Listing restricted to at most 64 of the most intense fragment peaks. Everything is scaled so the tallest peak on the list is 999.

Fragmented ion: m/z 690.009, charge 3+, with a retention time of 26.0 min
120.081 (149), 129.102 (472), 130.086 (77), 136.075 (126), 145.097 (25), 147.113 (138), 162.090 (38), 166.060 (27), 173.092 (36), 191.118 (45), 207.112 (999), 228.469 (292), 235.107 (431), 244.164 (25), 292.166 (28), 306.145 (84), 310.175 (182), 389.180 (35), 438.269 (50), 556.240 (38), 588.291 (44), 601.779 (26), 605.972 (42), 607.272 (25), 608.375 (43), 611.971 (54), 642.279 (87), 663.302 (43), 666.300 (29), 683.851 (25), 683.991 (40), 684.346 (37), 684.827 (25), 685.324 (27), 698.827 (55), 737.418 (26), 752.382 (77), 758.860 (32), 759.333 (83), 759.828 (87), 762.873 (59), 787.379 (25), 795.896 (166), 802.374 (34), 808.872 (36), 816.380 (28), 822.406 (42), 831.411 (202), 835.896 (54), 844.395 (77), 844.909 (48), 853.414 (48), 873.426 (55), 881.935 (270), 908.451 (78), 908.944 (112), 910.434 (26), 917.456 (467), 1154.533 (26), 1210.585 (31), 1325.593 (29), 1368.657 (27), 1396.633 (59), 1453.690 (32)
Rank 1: SFATASHRNTEEEGLKYK
How sure: 0.99
Theoretical neutral mass: 2067.0021 Da
Share of listed intensity explained: 77%
Bonds covered: 14 of 17
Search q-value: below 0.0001
Protein: Bcl-2-associated transcription factor 1 (BCLAF1, Q9NYF8)
Protein positions: 422-439
Order taken from the database: S1-F2, N9-E11
What each peak is: 120.08 F immonium, 129.10 y1-18, 130.09 y1-17, 136.08 Y immonium, 145.10 internal AT-28, 147.11 y1, 173.09 internal AT, 207.11 a2, 235.11 b2, 292.17 y2-18, 306.15 b3, 310.18 y2, 389.18 b4-18, 438.27 y3, 588.29 y15^3, 601.78 b11^2, 608.38 y5, 611.97 y16^3, 666.30 b12^2, 683.85 y11^2, 684.35 y11^2 M+1, 737.42 y6, 752.38 y12^2, 759.33 b14^2, 759.83 b14^2 M+1, 787.38 y13-17^2, 795.90 y13^2, 822.41 y14-18^2, 831.41 y14^2, 873.43 y15-17^2, 881.94 y15^2, 908.45 y16-18^2, 908.94 y16-17^2, 917.46 y16^2, 1210.59 y10

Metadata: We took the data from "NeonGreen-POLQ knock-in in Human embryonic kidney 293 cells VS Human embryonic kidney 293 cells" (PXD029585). The sample under study is from Homo sapiens. Conditions of this sample: strain: HEK-293T; material: nuclear extract; extract: mNeonGreen-Trap immunoprecipitation. Peptides were generated by digestion with trypsin. MS2 spectra: HCD, acquired on Orbitrap Exploris 480.